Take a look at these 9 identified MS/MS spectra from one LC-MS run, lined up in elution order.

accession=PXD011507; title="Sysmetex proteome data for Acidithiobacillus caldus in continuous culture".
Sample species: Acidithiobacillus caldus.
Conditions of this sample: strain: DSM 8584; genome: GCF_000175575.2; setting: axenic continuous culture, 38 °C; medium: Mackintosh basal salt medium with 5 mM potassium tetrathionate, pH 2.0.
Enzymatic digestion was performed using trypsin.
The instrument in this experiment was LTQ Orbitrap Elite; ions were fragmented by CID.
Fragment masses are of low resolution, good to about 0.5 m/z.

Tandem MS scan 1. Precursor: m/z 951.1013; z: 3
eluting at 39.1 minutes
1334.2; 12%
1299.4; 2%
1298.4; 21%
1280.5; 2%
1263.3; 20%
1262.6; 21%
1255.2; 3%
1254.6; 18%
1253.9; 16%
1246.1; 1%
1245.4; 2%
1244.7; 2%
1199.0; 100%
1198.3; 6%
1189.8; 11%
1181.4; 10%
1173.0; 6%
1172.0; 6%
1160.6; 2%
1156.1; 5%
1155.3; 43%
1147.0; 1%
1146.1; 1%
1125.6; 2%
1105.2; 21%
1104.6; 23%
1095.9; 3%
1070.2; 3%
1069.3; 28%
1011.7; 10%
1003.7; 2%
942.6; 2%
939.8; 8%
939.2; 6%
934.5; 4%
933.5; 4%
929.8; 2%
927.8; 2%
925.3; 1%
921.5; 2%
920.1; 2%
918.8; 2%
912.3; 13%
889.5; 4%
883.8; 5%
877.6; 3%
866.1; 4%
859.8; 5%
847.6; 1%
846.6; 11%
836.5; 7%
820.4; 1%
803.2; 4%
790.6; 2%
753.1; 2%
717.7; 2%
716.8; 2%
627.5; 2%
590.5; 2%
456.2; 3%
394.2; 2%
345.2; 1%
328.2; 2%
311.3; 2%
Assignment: ANAAQSTADQAMSTANSANQKAEEANEK 0.99
PTMs: none; Elemental formula: C111H183N37O49S; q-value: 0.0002; From protein: Lipoprotein (BAE27_07900, A0A1E7YZ59); Residues: 63-90; Residues the ladder does not order: A1-N2, Q10-A11, M12-S13, T14-A15, N16-K28
Labelled peaks:
1334.2; 12% "none"
1299.4; 2% "none"
1298.4; 21% "y25++"
1280.5; 2% "none"
1263.3; 20% "none"
1262.6; 21% "y24++"
1255.2; 3% "none"
1254.6; 18% "none"
1253.9; 16% "y24-H2O++ or y24-NH3++"
1246.1; 1% "none"
1245.4; 2% "none"
1244.7; 2% "none"
1199.0; 100% "y23++"
1198.3; 6% "none"
1189.8; 11% "y23-H2O++"
1181.4; 10% "none"
1173.0; 6% "none"
1172.0; 6% "none"
1160.6; 2% "none"
1156.1; 5% "none"
1155.3; 43% "y22++"
1147.0; 1% "none"
1146.1; 1% "none"
1125.6; 2% "none"
1105.2; 21% "none"
1104.6; 23% "y21++"
1095.9; 3% "none"
1070.2; 3% "none"
1069.3; 28% "y20++"
1011.7; 10% "y19++"
1003.7; 2% "none"
942.6; 2% "none"
939.8; 8% "none"
939.2; 6% "none"
934.5; 4% "none"
933.5; 4% "none"
929.8; 2% "none"
927.8; 2% "none"
925.3; 1% "none"
921.5; 2% "none"
920.1; 2% "none"
918.8; 2% "none"
912.3; 13% "y17++"
889.5; 4% "y26+++"
883.8; 5% "none"
877.6; 3% "none"
866.1; 4% "none"
859.8; 5% "none"
847.6; 1% "none"
846.6; 11% "y16++ or b18++"
836.5; 7% "none"
820.4; 1% "none"
803.2; 4% "y15++"
790.6; 2% "none"
753.1; 2% "none"
717.7; 2% "none"
716.8; 2% "y13++"
627.5; 2% "none"
590.5; 2% "none"
456.2; 3% "b5"
394.2; 2% "none"
345.2; 1% "none"
328.2; 2% "b4"
311.3; 2% "none"

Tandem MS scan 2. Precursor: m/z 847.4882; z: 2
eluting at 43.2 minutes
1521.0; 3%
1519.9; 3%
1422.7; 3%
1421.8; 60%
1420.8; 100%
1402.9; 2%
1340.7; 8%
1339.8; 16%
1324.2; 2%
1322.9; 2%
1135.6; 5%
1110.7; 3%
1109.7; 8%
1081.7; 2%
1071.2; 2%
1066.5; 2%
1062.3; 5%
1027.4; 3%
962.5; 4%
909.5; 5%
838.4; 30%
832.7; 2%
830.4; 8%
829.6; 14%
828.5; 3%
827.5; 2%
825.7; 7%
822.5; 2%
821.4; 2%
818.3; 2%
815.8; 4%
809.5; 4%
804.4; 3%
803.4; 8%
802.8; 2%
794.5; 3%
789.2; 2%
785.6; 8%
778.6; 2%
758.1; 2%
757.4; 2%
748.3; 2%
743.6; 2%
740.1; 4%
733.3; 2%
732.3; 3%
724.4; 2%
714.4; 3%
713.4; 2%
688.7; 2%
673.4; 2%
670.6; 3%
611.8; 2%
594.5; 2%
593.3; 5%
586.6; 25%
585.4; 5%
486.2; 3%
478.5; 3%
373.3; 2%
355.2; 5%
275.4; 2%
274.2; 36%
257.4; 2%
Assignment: VVRPVGATESIPVDVR 0.90
PTMs: none; Elemental formula: C74H128N22O23; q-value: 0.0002; Residues the ladder does not order: V1-R3, P4-E9, S10-I11, P12-D14
Labelled peaks:
1521.0; 3% "b15 isotope"
1519.9; 3% "b15"
1422.7; 3% "none"
1421.8; 60% "b14 isotope"
1420.8; 100% "b14"
1402.9; 2% "none"
1340.7; 8% "y13 isotope"
1339.8; 16% "y13"
1324.2; 2% "none"
1322.9; 2% "none"
1135.6; 5% "none"
1110.7; 3% "b11 isotope"
1109.7; 8% "b11"
1081.7; 2% "a11"
1071.2; 2% "none"
1066.5; 2% "none"
1062.3; 5% "none"
1027.4; 3% "none"
962.5; 4% "none"
909.5; 5% "b9"
838.4; 30% "p-H2O++"
832.7; 2% "none"
830.4; 8% "none"
829.6; 14% "none"
828.5; 3% "none"
827.5; 2% "none"
825.7; 7% "none"
822.5; 2% "none"
821.4; 2% "none"
818.3; 2% "none"
815.8; 4% "none"
809.5; 4% "none"
804.4; 3% "none"
803.4; 8% "none"
802.8; 2% "none"
794.5; 3% "none"
789.2; 2% "none"
785.6; 8% "y7"
778.6; 2% "none"
758.1; 2% "none"
757.4; 2% "none"
748.3; 2% "none"
743.6; 2% "none"
740.1; 4% "none"
733.3; 2% "none"
732.3; 3% "none"
724.4; 2% "none"
714.4; 3% "none"
713.4; 2% "none"
688.7; 2% "none"
673.4; 2% "none"
670.6; 3% "y13++"
611.8; 2% "none"
594.5; 2% "none"
593.3; 5% "none"
586.6; 25% "none"
585.4; 5% "y5"
486.2; 3% "none"
478.5; 3% "none"
373.3; 2% "none"
355.2; 5% "b3"
275.4; 2% "none"
274.2; 36% "y2"
257.4; 2% "none"

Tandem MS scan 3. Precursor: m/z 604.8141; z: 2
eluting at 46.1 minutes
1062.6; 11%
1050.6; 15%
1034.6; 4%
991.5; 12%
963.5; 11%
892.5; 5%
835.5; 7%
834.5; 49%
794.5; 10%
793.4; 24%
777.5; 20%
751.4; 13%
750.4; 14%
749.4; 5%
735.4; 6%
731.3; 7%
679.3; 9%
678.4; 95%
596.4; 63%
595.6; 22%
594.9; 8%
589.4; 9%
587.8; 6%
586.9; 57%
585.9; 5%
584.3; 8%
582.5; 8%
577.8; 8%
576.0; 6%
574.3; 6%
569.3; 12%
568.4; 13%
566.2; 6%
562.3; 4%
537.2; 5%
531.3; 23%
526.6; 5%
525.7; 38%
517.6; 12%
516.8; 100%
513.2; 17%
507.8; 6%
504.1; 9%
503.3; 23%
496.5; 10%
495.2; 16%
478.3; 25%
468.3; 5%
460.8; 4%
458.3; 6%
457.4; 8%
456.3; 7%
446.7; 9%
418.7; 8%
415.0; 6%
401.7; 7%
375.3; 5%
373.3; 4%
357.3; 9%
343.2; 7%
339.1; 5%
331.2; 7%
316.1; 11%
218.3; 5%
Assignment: ASSEGVAEFLAK 0.99
PTMs: none; Elemental formula: C53H85N13O19; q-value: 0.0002; From protein: Thioredoxin peroxidase (BAE27_10645, A0A1E7YS80); Residues: 184-195; Residues the ladder does not order: A1-S2, A7-E8
Labelled peaks:
1062.6; 11% "b11"
1050.6; 15% "y10"
1034.6; 4% "none"
991.5; 12% "b10"
963.5; 11% "y9"
892.5; 5% "none"
835.5; 7% "y8 isotope"
834.5; 49% "y8"
794.5; 10% "none"
793.4; 24% "none"
777.5; 20% "y7"
751.4; 13% "none"
750.4; 14% "none"
749.4; 5% "none"
735.4; 6% "none"
731.3; 7% "b8"
679.3; 9% "y6 isotope"
678.4; 95% "y6"
596.4; 63% "none"
595.6; 22% "none"
594.9; 8% "none"
589.4; 9% "y5-H2O"
587.8; 6% "none"
586.9; 57% "none"
585.9; 5% "none"
584.3; 8% "b7-H2O"
582.5; 8% "none"
577.8; 8% "none"
576.0; 6% "none"
574.3; 6% "a7"
569.3; 12% "none"
568.4; 13% "none"
566.2; 6% "none"
562.3; 4% "none"
537.2; 5% "none"
531.3; 23% "b6"
526.6; 5% "none"
525.7; 38% "y10++"
517.6; 12% "none"
516.8; 100% "y10-H2O++"
513.2; 17% "b6-H2O"
507.8; 6% "none"
504.1; 9% "none"
503.3; 23% "a6"
496.5; 10% "none"
495.2; 16% "none"
478.3; 25% "y4"
468.3; 5% "none"
460.8; 4% "none"
458.3; 6% "none"
457.4; 8% "none"
456.3; 7% "none"
446.7; 9% "none"
418.7; 8% "none"
415.0; 6% "none"
401.7; 7% "none"
375.3; 5% "none"
373.3; 4% "none"
357.3; 9% "none"
343.2; 7% "none"
339.1; 5% "none"
331.2; 7% "y3"
316.1; 11% "none"
218.3; 5% "none"

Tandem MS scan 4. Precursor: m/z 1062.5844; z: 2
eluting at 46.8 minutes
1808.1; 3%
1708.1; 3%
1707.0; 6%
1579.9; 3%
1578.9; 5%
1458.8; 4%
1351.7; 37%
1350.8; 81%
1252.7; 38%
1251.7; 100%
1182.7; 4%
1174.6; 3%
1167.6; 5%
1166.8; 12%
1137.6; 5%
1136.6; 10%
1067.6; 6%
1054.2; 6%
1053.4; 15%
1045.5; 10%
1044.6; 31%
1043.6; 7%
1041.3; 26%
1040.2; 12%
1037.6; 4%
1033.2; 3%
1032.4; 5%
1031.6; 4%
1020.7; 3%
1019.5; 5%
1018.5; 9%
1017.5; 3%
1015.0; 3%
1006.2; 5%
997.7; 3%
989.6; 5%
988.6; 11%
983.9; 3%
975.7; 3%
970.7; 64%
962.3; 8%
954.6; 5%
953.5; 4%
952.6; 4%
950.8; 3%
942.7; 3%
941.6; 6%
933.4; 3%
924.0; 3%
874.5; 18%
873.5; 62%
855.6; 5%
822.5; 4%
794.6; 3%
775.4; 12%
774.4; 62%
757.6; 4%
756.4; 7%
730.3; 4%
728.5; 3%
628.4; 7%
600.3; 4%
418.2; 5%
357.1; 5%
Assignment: IAPGVVERQSVDVPMQTGIK 0.99
PTMs: none; Elemental formula: C92H158N26O29S; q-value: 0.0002; From protein: ATP synthase subunit alpha (atpA, A0A1E7YX58); Residues: 133-152; Residues the ladder does not order: P3-E7, P14-M15, T17-K20
Labelled peaks:
1808.1; 3% "none"
1708.1; 3% "b16 isotope"
1707.0; 6% "b16"
1579.9; 3% "b15 isotope"
1578.9; 5% "b15"
1458.8; 4% "y13"
1351.7; 37% "b13 isotope"
1350.8; 81% "b13"
1252.7; 38% "b12 isotope"
1251.7; 100% "b12"
1182.7; 4% "none"
1174.6; 3% "y11"
1167.6; 5% "none"
1166.8; 12% "none"
1137.6; 5% "b11 isotope"
1136.6; 10% "b11"
1067.6; 6% "none"
1054.2; 6% "none"
1053.4; 15% "p-H2O++"
1045.5; 10% "none"
1044.6; 31% "none"
1043.6; 7% "none"
1041.3; 26% "none"
1040.2; 12% "none"
1037.6; 4% "b10"
1033.2; 3% "none"
1032.4; 5% "none"
1031.6; 4% "none"
1020.7; 3% "none"
1019.5; 5% "none"
1018.5; 9% "none"
1017.5; 3% "none"
1015.0; 3% "none"
1006.2; 5% "y19++"
997.7; 3% "none"
989.6; 5% "y9 isotope"
988.6; 11% "y9"
983.9; 3% "none"
975.7; 3% "none"
970.7; 64% "y18++"
962.3; 8% "none"
954.6; 5% "none"
953.5; 4% "none"
952.6; 4% "none"
950.8; 3% "none"
942.7; 3% "none"
941.6; 6% "none"
933.4; 3% "none"
924.0; 3% "none"
874.5; 18% "y8 isotope"
873.5; 62% "y8"
855.6; 5% "none"
822.5; 4% "b8"
794.6; 3% "none"
775.4; 12% "y7 isotope"
774.4; 62% "y7"
757.6; 4% "y7-H2O isotope"
756.4; 7% "y7-H2O"
730.3; 4% "none"
728.5; 3% "none"
628.4; 7% "none"
600.3; 4% "none"
418.2; 5% "y4"
357.1; 5% "none"

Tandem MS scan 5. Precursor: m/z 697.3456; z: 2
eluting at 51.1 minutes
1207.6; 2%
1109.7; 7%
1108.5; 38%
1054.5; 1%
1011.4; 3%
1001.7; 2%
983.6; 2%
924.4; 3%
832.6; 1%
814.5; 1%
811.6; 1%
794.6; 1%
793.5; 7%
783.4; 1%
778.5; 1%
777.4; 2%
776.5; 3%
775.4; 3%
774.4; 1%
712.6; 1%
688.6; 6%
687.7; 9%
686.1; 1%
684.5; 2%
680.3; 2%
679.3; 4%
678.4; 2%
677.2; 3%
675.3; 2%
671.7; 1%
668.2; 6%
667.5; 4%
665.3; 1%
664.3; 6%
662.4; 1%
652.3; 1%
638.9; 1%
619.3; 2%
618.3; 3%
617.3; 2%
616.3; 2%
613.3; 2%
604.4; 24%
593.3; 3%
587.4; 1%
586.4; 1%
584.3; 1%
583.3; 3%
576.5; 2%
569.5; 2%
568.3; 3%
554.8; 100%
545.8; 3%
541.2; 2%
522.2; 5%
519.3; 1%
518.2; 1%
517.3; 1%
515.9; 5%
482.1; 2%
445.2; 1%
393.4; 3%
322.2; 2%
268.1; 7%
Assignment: VSVPSMEAAEAFR 0.99
PTMs: none; Elemental formula: C60H96N16O20S; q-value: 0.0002; From protein: 4-hydroxy-3-methylbut-2-en-1-yl diphosphate synthase (flavodoxin) (ispG, A0A1E7YLC6); Residues: 61-73; Residues the ladder does not order: V1-S2, A11-R13
Labelled peaks:
1207.6; 2% "none"
1109.7; 7% "y10 isotope"
1108.5; 38% "y10"
1054.5; 1% "none"
1011.4; 3% "y9"
1001.7; 2% "none"
983.6; 2% "none"
924.4; 3% "y8"
832.6; 1% "none"
814.5; 1% "none"
811.6; 1% "none"
794.6; 1% "y7 isotope"
793.5; 7% "y7"
783.4; 1% "none"
778.5; 1% "none"
777.4; 2% "none"
776.5; 3% "none"
775.4; 3% "y7-H2O"
774.4; 1% "none"
712.6; 1% "none"
688.6; 6% "none"
687.7; 9% "none"
686.1; 1% "none"
684.5; 2% "none"
680.3; 2% "none"
679.3; 4% "none"
678.4; 2% "none"
677.2; 3% "none"
675.3; 2% "none"
671.7; 1% "none"
668.2; 6% "none"
667.5; 4% "none"
665.3; 1% "y6 isotope"
664.3; 6% "y6"
662.4; 1% "none"
652.3; 1% "none"
638.9; 1% "none"
619.3; 2% "none"
618.3; 3% "none"
617.3; 2% "none"
616.3; 2% "none"
613.3; 2% "none"
604.4; 24% "y11++"
593.3; 3% "y5"
587.4; 1% "none"
586.4; 1% "none"
584.3; 1% "b6-H2O isotope"
583.3; 3% "b6-H2O"
576.5; 2% "none"
569.5; 2% "none"
568.3; 3% "none"
554.8; 100% "y10++"
545.8; 3% "none"
541.2; 2% "none"
522.2; 5% "y4"
519.3; 1% "none"
518.2; 1% "none"
517.3; 1% "none"
515.9; 5% "none"
482.1; 2% "none"
445.2; 1% "none"
393.4; 3% "y3"
322.2; 2% "none"
268.1; 7% "b3-H2O"

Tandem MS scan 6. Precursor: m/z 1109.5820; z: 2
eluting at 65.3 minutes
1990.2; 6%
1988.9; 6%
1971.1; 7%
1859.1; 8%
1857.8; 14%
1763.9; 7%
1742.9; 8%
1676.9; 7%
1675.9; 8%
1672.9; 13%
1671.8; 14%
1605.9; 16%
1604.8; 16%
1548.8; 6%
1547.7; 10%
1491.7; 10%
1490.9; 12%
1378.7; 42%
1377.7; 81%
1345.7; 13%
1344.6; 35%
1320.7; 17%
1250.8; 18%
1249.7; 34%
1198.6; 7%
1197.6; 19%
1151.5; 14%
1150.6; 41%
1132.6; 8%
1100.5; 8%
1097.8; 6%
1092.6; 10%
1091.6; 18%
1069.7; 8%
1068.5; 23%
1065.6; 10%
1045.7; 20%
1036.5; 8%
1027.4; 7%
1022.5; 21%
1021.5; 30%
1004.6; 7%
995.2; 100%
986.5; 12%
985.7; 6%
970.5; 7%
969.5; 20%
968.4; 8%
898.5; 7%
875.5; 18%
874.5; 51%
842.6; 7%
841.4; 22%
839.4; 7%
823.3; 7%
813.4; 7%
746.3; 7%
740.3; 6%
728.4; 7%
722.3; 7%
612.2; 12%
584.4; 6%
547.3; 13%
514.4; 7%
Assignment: KTPESAGGIGAVEFPMVADLTK 0.99
PTMs: none; Elemental formula: C98H160N24O32S; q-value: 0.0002; From protein: Thioredoxin peroxidase (BAE27_10645, A0A1E7YS80); Residues: 88-109; Residues the ladder does not order: P3-S5, P15-V17, L20-K22
Labelled peaks:
1990.2; 6% "none"
1988.9; 6% "y20"
1971.1; 7% "none"
1859.1; 8% "none"
1857.8; 14% "b19"
1763.9; 7% "none"
1742.9; 8% "b18"
1676.9; 7% "y17 isotope"
1675.9; 8% "y17"
1672.9; 13% "b17 isotope"
1671.8; 14% "b17"
1605.9; 16% "y16 isotope"
1604.8; 16% "y16"
1548.8; 6% "y15 isotope"
1547.7; 10% "y15"
1491.7; 10% "y14 isotope"
1490.9; 12% "y14"
1378.7; 42% "y13 isotope"
1377.7; 81% "y13"
1345.7; 13% "b14 isotope"
1344.6; 35% "b14"
1320.7; 17% "y12"
1250.8; 18% "y11 isotope"
1249.7; 34% "y11"
1198.6; 7% "b13 isotope"
1197.6; 19% "b13"
1151.5; 14% "y10 isotope"
1150.6; 41% "y10"
1132.6; 8% "y10-H2O"
1100.5; 8% "p-H2O++"
1097.8; 6% "none"
1092.6; 10% "none"
1091.6; 18% "none"
1069.7; 8% "b12 isotope"
1068.5; 23% "b12"
1065.6; 10% "none"
1045.7; 20% "y21++"
1036.5; 8% "b21++ or y21-H2O++"
1027.4; 7% "none"
1022.5; 21% "y9 isotope"
1021.5; 30% "y9"
1004.6; 7% "none"
995.2; 100% "y20++"
986.5; 12% "none"
985.7; 6% "none"
970.5; 7% "b11 isotope"
969.5; 20% "b11"
968.4; 8% "none"
898.5; 7% "b10"
875.5; 18% "y8 isotope"
874.5; 51% "y8"
842.6; 7% "b9 isotope"
841.4; 22% "b9"
839.4; 7% "none"
823.3; 7% "b9-H2O"
813.4; 7% "a9"
746.3; 7% "none"
740.3; 6% "none"
728.4; 7% "b8"
722.3; 7% "none"
612.2; 12% "none"
584.4; 6% "none"
547.3; 13% "y5"
514.4; 7% "none"

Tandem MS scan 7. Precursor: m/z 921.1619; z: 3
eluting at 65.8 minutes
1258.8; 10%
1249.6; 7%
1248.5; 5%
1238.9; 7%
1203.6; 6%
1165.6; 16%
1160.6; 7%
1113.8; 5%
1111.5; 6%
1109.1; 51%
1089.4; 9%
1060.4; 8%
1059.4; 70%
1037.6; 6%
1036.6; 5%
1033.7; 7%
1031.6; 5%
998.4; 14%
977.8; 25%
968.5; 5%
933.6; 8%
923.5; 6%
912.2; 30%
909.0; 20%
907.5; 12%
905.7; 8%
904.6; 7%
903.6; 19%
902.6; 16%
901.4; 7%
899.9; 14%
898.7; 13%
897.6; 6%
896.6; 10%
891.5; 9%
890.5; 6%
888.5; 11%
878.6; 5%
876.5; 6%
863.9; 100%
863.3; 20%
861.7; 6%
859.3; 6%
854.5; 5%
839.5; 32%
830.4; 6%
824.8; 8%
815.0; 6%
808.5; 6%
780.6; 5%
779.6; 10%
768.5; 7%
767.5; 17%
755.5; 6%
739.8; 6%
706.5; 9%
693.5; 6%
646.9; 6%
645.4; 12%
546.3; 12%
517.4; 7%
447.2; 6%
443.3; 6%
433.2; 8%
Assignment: VFWLVYDIPPKAEGIHEGGPLPAGAK 0.90
PTMs: none; Elemental formula: C132H197N31O34; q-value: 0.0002; From protein: Phospholipid-binding protein (BAE27_00820, A0A1E7YT17); Residues: 60-85; Residues the ladder does not order: P10-E13, G14-I15, G18-L21, P22-K26
Labelled peaks:
1258.8; 10% "none"
1249.6; 7% "none"
1248.5; 5% "none"
1238.9; 7% "none"
1203.6; 6% "y13"
1165.6; 16% "none"
1160.6; 7% "none"
1113.8; 5% "none"
1111.5; 6% "none"
1109.1; 51% "none"
1089.4; 9% "none"
1060.4; 8% "none"
1059.4; 70% "y21++"
1037.6; 6% "none"
1036.6; 5% "b8"
1033.7; 7% "y11"
1031.6; 5% "none"
998.4; 14% "b17++"
977.8; 25% "y20++"
968.5; 5% "none"
933.6; 8% "b16++"
923.5; 6% "b7"
912.2; 30% "none"
909.0; 20% "none"
907.5; 12% "none"
905.7; 8% "none"
904.6; 7% "none"
903.6; 19% "none"
902.6; 16% "none"
901.4; 7% "none"
899.9; 14% "none"
898.7; 13% "none"
897.6; 6% "y10 isotope"
896.6; 10% "y10"
891.5; 9% "none"
890.5; 6% "none"
888.5; 11% "y25+++"
878.6; 5% "y10-H2O"
876.5; 6% "none"
863.9; 100% "y18++"
863.3; 20% "none"
861.7; 6% "none"
859.3; 6% "none"
854.5; 5% "none"
839.5; 32% "y24+++"
830.4; 6% "none"
824.8; 8% "none"
815.0; 6% "y17++"
808.5; 6% "none"
780.6; 5% "none"
779.6; 10% "none"
768.5; 7% "y9 isotope"
767.5; 17% "y9"
755.5; 6% "none"
739.8; 6% "none"
706.5; 9% "y21+++ or b12-H2O++"
693.5; 6% "none"
646.9; 6% "none"
645.4; 12% "b5"
546.3; 12% "b4"
517.4; 7% "y11++"
447.2; 6% "none"
443.3; 6% "y5"
433.2; 8% "b3"

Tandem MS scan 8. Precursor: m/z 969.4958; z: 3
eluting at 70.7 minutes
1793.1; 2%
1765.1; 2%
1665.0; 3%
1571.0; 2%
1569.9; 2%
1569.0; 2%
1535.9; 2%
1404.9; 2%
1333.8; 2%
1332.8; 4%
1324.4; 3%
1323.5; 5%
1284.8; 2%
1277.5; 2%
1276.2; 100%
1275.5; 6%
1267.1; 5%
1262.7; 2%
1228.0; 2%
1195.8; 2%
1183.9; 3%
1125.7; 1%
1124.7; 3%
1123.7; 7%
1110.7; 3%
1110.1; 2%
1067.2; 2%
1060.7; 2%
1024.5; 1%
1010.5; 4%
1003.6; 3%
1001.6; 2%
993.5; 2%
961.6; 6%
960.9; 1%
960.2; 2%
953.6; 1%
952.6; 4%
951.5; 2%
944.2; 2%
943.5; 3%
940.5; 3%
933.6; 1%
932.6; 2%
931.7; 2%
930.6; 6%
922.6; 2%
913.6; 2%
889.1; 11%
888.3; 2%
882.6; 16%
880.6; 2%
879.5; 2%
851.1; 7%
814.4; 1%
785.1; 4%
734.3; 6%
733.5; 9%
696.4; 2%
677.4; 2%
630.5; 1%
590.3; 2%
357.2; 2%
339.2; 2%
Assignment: DKIPSFSFVTSEPYIGHLGIQGVGDSR 0.90
PTMs: none; Elemental formula: C131H200N34O41; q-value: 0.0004; From protein: Sulfide-quinone reductase (BAE27_14210, A0A1E7YUC4); Residues: 182-208; Residues the ladder does not order: D1-I3, P4-S5, S7-V9, T10-E12, P13-H17, L18-Q21, G22-R27
Labelled peaks:
1793.1; 2% "none"
1765.1; 2% "none"
1665.0; 3% "none"
1571.0; 2% "none"
1569.9; 2% "y15 isotope"
1569.0; 2% "y15"
1535.9; 2% "none"
1404.9; 2% "none"
1333.8; 2% "none"
1332.8; 4% "none"
1324.4; 3% "none"
1323.5; 5% "none"
1284.8; 2% "none"
1277.5; 2% "none"
1276.2; 100% "none"
1275.5; 6% "y24++"
1267.1; 5% "none"
1262.7; 2% "none"
1228.0; 2% "none"
1195.8; 2% "none"
1183.9; 3% "y22++"
1125.7; 1% "none"
1124.7; 3% "none"
1123.7; 7% "none"
1110.7; 3% "none"
1110.1; 2% "y21++"
1067.2; 2% "none"
1060.7; 2% "none"
1024.5; 1% "none"
1010.5; 4% "none"
1003.6; 3% "b9-H2O"
1001.6; 2% "y10"
993.5; 2% "none"
961.6; 6% "none"
960.9; 1% "none"
960.2; 2% "none"
953.6; 1% "none"
952.6; 4% "none"
951.5; 2% "none"
944.2; 2% "none"
943.5; 3% "y18++"
940.5; 3% "none"
933.6; 1% "none"
932.6; 2% "none"
931.7; 2% "none"
930.6; 6% "none"
922.6; 2% "none"
913.6; 2% "none"
889.1; 11% "none"
888.3; 2% "none"
882.6; 16% "b25+++ or y25-H2O+++"
880.6; 2% "none"
879.5; 2% "none"
851.1; 7% "none"
814.4; 1% "none"
785.1; 4% "y15++"
734.3; 6% "none"
733.5; 9% "none"
696.4; 2% "none"
677.4; 2% "none"
630.5; 1% "none"
590.3; 2% "y6"
357.2; 2% "b3"
339.2; 2% "none"

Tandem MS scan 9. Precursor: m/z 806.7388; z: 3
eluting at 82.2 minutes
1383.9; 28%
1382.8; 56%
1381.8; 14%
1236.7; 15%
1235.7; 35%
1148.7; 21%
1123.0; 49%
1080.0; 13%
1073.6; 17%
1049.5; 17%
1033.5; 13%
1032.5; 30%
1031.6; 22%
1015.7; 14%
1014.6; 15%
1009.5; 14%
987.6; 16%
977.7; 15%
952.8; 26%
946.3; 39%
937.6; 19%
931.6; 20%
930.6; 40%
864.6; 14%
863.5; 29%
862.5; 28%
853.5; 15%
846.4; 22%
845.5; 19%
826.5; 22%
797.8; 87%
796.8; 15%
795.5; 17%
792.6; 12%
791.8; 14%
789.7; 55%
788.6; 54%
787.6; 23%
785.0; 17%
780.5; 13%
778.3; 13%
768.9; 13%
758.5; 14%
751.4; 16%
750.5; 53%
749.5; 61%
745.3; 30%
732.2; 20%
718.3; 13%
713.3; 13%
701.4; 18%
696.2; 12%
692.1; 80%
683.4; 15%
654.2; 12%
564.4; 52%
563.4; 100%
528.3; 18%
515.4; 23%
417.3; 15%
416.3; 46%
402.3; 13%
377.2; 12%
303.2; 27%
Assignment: NQWVANIGTQYNVNDWLQVR 0.99
PTMs: none; Elemental formula: C108H160N32O32; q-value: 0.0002; Residues the ladder does not order: N1-V4, A5-N6, Y11-V13, N14-D15, Q18-V19
Labelled peaks:
1383.9; 28% "none"
1382.8; 56% "none"
1381.8; 14% "none"
1236.7; 15% "none"
1235.7; 35% "none"
1148.7; 21% "none"
1123.0; 49% "b19++"
1080.0; 13% "none"
1073.6; 17% "none"
1049.5; 17% "none"
1033.5; 13% "none"
1032.5; 30% "none"
1031.6; 22% "none"
1015.7; 14% "none"
1014.6; 15% "none"
1009.5; 14% "b17++"
987.6; 16% "none"
977.7; 15% "none"
952.8; 26% "b16++"
946.3; 39% "y16++"
937.6; 19% "none"
931.6; 20% "y7 isotope"
930.6; 40% "y7"
864.6; 14% "none"
863.5; 29% "none"
862.5; 28% "none"
853.5; 15% "y14++"
846.4; 22% "none"
845.5; 19% "none"
826.5; 22% "b7"
797.8; 87% "none"
796.8; 15% "y13++"
795.5; 17% "none"
792.6; 12% "none"
791.8; 14% "none"
789.7; 55% "none"
788.6; 54% "none"
787.6; 23% "none"
785.0; 17% "none"
780.5; 13% "none"
778.3; 13% "none"
768.9; 13% "y12++"
758.5; 14% "none"
751.4; 16% "none"
750.5; 53% "none"
749.5; 61% "none"
745.3; 30% "b13++"
732.2; 20% "none"
718.3; 13% "y11++"
713.3; 13% "b6"
701.4; 18% "y5"
696.2; 12% "b6-NH3"
692.1; 80% "none"
683.4; 15% "y5-H2O"
654.2; 12% "y10++"
564.4; 52% "none"
563.4; 100% "none"
528.3; 18% "b4"
515.4; 23% "y4"
417.3; 15% "none"
416.3; 46% "none"
402.3; 13% "y3"
377.2; 12% "none"
303.2; 27% "none"